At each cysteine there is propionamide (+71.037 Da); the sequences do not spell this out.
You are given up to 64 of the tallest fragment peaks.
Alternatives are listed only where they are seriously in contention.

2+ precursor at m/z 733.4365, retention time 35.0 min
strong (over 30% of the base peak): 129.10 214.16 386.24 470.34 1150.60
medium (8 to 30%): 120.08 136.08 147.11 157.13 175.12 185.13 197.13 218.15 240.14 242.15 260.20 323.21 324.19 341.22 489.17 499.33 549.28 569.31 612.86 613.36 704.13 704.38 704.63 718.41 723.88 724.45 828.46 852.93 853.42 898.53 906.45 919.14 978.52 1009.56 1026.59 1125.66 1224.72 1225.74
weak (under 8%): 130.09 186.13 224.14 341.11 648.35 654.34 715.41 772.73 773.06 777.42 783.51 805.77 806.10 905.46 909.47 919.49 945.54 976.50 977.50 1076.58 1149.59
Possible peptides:
1. QIVVQDEALPLLK, near certain, 99%
Modifications: none
Mass error: +2.2 ppm
Matched intensity: 37%
Backbone bonds with an ion: 8 of 12
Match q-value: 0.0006
Observed mass: 1464.858 Da
Stretches of unproven order: Q1-I2, E7-L9, P10-L11
Assignments:
129.10,y1-H2O
130.09,y1-NH3
147.11,y1
214.16,a2
224.14,b2-H2O
242.15,b2
260.20,y2
323.21,b3-H2O
324.19,b3-NH3
341.22,b3
470.34,y4
783.51,y7
898.53,y8
978.52,b9-H2O
1009.56,y9-NH3
1026.59,y9
1125.66,y10
1224.72,y11

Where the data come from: The sample originates from Desulfofundulus sp. TPOSR. The peptides result from digestion with trypsin. Precursors were fragmented using HCD; instrument: Orbitrap Exploris 480.